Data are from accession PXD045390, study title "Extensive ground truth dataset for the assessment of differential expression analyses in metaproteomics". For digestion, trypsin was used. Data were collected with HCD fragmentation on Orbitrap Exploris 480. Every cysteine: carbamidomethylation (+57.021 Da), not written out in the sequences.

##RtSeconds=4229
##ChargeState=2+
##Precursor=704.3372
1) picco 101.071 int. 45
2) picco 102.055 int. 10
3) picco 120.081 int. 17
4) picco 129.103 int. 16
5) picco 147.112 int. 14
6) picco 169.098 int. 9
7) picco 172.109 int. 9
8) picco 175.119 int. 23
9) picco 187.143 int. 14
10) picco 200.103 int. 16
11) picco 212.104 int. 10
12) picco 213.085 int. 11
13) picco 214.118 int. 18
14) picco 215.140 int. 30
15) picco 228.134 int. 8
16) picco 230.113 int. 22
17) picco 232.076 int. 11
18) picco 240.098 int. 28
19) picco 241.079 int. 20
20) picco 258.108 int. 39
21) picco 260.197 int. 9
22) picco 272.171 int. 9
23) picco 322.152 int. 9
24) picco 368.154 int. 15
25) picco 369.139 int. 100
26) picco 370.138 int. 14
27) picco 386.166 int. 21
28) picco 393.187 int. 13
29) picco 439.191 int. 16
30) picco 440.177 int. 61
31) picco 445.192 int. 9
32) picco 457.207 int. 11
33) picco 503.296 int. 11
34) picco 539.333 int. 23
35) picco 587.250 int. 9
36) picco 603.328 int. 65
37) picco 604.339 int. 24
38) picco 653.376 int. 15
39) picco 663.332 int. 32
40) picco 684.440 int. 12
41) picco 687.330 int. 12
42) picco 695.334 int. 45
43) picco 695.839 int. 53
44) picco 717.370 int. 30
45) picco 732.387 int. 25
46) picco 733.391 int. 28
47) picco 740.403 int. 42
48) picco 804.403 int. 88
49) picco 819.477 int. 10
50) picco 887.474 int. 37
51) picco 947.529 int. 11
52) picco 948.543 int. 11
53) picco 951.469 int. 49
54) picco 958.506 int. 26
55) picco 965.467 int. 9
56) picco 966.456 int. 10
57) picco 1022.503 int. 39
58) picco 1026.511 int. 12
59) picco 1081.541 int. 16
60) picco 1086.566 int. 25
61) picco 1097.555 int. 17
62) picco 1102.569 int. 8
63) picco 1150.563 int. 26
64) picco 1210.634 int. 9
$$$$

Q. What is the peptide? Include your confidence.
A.
#1 QEQAFSNPLAM(ox)R (99%)

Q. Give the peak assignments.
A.
m/z 175.119: y1
m/z 322.152: y2
m/z 393.187: y3
m/z 603.328: y5
m/z 717.370: y6
m/z 804.403: y7
m/z 951.469: y8
m/z 1022.503: y9
m/z 1150.563: y10
m/z 258.108: b2
m/z 386.166: b3
m/z 457.207: b4
m/z 539.333: y5-CH4SO
m/z 653.376: y6-CH4SO
m/z 740.403: y7-CH4SO
m/z 887.474: y8-CH4SO
m/z 958.506: y9-CH4SO
m/z 1086.566: y10-CH4SO
m/z 240.098: b2-H2O
m/z 241.079: b2-NH3
m/z 368.154: b3-H2O
m/z 369.139: b3-NH3
m/z 439.191: b4-H2O
m/z 440.177: b4-NH3
m/z 587.250: b5-NH3
m/z 101.071: a1
m/z 230.113: a2
m/z 695.334: parent-H2O^2
m/z 172.109: internal QA-CO
m/z 200.103: internal QA
m/z 212.104: internal NP
m/z 102.055: imm E
m/z 120.081: imm F
m/z 695.839: parent-H2O^2 M+1

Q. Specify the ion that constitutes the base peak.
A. m/z 369.139: b3-NH3, the first 3 residues (QEQ), charge 1+ after loss of ammonia.

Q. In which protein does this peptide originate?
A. Putative hydro-lyase RL2444 (RL2444, Q1MGI5, Rhizobium johnstonii), residues 8 to 19; the same sequence is also encoded elsewhere (other genes: 2).

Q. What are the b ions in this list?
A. b2, b3 and b4.

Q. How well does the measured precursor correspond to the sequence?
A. The calculated m/z is 704.3379, so the error is -1.0 ppm.